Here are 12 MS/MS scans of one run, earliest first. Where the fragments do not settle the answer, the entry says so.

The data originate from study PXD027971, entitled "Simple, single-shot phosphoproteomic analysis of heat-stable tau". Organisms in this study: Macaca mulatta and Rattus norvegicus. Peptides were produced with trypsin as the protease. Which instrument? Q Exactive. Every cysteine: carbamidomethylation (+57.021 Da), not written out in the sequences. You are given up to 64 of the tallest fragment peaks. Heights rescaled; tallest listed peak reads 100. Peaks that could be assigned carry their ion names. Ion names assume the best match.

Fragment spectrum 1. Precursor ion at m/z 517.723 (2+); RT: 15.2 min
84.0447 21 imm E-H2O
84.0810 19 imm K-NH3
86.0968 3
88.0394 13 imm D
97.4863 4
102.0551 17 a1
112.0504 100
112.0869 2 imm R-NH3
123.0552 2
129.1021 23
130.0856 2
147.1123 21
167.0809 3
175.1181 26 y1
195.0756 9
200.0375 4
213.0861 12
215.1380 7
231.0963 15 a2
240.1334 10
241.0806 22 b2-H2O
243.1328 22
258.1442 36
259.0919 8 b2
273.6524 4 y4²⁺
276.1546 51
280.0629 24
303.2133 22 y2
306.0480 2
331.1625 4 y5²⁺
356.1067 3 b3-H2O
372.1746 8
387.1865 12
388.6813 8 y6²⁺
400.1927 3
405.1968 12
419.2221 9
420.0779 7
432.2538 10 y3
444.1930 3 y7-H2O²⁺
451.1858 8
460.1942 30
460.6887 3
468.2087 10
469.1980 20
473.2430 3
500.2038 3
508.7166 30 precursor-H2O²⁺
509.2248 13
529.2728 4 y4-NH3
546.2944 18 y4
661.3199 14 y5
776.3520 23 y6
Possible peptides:
1. EEDDNEKR (confidence 0.99)
Modified residues: none
Molecular formula: C39H63N13O20
Monoisotopic mass: 1033.4312 Da
Backbone bonds with an ion: 6 of 7

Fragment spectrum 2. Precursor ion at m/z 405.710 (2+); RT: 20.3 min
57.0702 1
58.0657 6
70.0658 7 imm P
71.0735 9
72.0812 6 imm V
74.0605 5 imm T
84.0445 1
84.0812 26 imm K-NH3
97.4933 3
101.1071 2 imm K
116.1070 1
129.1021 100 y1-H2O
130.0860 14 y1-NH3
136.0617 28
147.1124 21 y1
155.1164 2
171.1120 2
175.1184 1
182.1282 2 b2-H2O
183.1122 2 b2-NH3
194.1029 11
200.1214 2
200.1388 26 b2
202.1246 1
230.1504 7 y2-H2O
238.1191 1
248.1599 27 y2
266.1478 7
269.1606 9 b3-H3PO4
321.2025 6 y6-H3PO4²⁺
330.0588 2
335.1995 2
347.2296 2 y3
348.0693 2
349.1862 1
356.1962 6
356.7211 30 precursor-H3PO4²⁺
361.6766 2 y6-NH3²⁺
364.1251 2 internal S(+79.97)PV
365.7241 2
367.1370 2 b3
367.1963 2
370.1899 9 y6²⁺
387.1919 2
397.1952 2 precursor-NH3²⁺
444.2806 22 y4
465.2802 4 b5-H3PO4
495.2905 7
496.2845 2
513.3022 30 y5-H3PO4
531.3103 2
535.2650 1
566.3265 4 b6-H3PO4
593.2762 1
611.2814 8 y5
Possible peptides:
1. AKS(+79.97)PVTK (confidence 0.95)
Modified residues: phosphorylation on S3
Molecular formula: C32H60N9O13P
Monoisotopic mass: 809.4048 Da
Backbone bonds with an ion: 6 of 6

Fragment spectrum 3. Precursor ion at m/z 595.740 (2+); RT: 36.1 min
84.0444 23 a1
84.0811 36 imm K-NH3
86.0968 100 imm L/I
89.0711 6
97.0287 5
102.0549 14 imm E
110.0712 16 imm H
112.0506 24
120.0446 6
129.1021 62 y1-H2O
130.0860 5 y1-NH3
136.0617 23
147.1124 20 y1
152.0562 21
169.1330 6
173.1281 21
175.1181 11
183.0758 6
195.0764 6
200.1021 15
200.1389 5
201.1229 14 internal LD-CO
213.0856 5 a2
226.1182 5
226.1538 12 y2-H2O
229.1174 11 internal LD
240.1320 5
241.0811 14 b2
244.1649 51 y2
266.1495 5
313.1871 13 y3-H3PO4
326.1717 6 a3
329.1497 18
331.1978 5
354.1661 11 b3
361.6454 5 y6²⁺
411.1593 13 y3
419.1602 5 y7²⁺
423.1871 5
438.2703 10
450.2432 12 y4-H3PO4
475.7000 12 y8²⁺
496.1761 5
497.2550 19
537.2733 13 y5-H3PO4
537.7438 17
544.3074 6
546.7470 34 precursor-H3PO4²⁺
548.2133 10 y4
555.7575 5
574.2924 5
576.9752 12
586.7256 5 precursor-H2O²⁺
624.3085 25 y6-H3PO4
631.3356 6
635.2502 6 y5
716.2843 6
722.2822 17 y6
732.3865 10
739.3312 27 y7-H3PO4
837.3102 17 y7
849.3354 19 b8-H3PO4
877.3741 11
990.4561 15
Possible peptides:
1. (-17.03)-QELDSSHS(+79.97)PK (confidence 0.98)
Modified residues: cyclisation to pyroglutamate on the N-terminus and phosphorylation on S8
Molecular formula: C46H72N13O22P
Monoisotopic mass: 1189.4652 Da
Backbone bonds with an ion: 8 of 9

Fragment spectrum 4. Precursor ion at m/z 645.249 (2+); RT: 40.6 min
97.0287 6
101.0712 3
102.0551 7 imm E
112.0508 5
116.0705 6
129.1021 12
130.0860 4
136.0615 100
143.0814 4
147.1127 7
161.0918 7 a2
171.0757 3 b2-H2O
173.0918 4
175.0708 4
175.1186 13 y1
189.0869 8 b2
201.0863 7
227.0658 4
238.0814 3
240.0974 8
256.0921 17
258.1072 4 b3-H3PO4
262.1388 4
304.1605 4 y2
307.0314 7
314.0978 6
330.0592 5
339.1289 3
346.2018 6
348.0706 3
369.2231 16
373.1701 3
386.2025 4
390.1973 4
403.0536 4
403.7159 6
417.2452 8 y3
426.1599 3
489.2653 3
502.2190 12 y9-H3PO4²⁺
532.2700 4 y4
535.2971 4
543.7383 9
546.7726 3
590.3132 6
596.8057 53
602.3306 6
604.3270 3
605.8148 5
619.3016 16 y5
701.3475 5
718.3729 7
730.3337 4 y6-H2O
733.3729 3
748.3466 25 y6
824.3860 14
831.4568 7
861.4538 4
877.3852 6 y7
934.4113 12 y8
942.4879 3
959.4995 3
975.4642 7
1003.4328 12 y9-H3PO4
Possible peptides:
1. STS(+79.97)GEESDLER (confidence 0.99)
Modified residues: phosphorylation on S3
Molecular formula: C46H77N14O27P
Monoisotopic mass: 1288.4820 Da
Backbone bonds with an ion: 9 of 10

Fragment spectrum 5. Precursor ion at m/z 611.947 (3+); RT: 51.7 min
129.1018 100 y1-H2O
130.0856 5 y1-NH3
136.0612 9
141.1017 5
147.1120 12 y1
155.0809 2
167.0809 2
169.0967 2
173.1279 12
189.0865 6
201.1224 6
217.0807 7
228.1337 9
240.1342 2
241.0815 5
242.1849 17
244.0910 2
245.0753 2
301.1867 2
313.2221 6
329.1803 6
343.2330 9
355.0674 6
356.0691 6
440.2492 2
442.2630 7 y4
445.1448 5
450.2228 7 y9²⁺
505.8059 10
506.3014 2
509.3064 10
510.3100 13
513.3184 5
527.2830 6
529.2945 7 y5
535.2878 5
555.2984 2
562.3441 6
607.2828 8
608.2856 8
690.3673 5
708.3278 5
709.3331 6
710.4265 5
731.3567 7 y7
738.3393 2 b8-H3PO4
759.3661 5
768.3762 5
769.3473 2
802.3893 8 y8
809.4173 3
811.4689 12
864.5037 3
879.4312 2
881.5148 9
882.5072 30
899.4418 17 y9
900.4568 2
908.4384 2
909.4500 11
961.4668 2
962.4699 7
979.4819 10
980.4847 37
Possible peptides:
1. SSQPS(+79.97)PTAVPASDSPPTK (confidence 0.60)
2. SS(+79.97)QPSPTAVPASDSPPTK (confidence 0.10)
3. S(+79.97)SQPSPTAVPASDSPPTK (confidence 0.10)
4. SSQPSPT(+79.97)AVPASDSPPTK (confidence 0.05)

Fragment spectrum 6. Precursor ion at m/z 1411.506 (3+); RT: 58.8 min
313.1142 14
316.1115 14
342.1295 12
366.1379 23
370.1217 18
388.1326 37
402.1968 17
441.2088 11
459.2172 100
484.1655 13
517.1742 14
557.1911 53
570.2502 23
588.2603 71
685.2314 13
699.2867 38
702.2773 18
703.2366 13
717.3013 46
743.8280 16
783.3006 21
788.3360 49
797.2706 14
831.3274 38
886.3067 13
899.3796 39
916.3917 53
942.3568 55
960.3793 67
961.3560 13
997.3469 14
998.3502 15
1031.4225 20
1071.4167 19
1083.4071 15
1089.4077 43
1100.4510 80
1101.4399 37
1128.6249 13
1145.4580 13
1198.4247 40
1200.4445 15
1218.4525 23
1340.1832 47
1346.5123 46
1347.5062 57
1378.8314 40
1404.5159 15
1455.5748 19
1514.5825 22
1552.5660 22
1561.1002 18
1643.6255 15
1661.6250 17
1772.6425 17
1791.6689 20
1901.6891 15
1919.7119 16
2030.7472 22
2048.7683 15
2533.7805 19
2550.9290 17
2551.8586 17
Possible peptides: not identified

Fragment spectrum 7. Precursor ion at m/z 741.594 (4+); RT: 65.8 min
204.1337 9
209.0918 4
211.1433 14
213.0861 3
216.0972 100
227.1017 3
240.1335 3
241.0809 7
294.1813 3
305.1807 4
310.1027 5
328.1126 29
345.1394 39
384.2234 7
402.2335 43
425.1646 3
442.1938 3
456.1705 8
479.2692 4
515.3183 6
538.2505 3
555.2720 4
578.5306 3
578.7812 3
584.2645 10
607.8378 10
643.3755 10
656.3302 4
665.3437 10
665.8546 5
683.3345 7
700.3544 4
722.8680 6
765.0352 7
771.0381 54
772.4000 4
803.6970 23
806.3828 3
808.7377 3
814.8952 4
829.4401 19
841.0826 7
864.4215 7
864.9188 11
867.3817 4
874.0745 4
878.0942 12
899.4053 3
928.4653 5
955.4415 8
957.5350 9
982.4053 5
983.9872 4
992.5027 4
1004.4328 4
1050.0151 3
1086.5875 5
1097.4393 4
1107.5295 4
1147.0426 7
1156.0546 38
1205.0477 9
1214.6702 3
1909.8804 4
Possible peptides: no peptide assigned

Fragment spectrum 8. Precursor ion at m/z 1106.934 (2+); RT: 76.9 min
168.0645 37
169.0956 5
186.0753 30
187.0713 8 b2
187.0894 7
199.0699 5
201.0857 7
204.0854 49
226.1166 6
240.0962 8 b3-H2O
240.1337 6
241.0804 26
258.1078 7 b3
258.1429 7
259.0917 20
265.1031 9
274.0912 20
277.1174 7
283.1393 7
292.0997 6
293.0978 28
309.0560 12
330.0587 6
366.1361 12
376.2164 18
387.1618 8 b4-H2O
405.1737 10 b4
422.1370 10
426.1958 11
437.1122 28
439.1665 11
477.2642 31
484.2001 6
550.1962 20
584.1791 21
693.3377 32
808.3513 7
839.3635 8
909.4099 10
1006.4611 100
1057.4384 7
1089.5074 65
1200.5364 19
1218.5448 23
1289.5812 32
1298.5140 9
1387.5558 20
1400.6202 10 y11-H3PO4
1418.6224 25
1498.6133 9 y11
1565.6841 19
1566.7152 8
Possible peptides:
1. EGAFM(+15.99)YSDRS(+79.97)PMRT(+79.97)FNK (confidence 0.20)
2. EGAFM(+15.99)YS(+79.97)DRS(+79.97)PMRTFNK (confidence 0.15)
3. EGAFM(+15.99)YS(+79.97)DRSPMRT(+79.97)FNK (confidence 0.10)

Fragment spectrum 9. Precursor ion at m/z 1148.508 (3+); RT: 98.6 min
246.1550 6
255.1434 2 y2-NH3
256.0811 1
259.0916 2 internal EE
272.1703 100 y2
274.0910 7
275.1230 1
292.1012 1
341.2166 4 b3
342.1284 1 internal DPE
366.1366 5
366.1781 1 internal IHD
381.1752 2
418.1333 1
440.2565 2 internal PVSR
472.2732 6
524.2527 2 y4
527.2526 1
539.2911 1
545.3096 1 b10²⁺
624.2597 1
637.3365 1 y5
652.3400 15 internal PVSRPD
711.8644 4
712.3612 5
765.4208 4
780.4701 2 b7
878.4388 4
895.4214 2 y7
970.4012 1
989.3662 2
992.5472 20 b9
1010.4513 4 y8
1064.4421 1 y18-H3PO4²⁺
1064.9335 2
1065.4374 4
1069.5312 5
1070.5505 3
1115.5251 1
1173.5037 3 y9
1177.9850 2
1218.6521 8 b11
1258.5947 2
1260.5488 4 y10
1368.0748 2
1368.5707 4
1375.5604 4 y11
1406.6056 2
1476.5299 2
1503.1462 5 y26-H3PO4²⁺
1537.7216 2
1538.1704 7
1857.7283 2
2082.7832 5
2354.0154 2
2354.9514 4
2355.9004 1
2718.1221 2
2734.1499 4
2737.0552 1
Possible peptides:
1. VQIPVSRPDPEPVS(+79.97)DNEEDSYDEEIHDPR (confidence 0.90)
Modified residues: phosphorylation on S14
Molecular formula: C142H216N39O59P
Monoisotopic mass: 3442.4838 Da
Backbone bonds with an ion: 13 of 28

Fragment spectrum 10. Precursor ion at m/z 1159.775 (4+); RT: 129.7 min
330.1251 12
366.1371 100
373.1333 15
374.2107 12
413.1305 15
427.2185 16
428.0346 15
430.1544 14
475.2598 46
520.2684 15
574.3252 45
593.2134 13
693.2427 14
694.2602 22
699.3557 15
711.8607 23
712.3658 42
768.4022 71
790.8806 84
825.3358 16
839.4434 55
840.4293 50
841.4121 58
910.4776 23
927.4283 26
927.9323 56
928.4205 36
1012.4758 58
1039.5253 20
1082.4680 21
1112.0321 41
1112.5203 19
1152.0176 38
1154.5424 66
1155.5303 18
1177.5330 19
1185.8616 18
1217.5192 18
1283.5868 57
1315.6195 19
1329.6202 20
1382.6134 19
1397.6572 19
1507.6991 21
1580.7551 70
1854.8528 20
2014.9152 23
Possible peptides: no reliable match

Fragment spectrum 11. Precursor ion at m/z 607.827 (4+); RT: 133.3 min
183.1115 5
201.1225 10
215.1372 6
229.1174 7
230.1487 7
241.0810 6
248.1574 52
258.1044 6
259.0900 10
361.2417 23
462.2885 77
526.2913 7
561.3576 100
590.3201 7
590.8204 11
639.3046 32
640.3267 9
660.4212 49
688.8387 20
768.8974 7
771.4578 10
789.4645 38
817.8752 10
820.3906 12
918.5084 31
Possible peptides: none found

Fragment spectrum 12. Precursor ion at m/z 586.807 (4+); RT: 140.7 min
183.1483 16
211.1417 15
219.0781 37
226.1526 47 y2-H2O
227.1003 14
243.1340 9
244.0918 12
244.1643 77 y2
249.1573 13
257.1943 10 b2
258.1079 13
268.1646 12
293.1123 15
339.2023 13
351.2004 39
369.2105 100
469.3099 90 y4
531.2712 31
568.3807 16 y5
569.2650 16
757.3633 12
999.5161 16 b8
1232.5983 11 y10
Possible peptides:
1. KKNEELEQLYEDQEVPKPK (confidence 0.90)
Modified residues: none
Molecular formula: C103H166N26O36
Monoisotopic mass: 2343.1958 Da
Backbone bonds with an ion: 6 of 18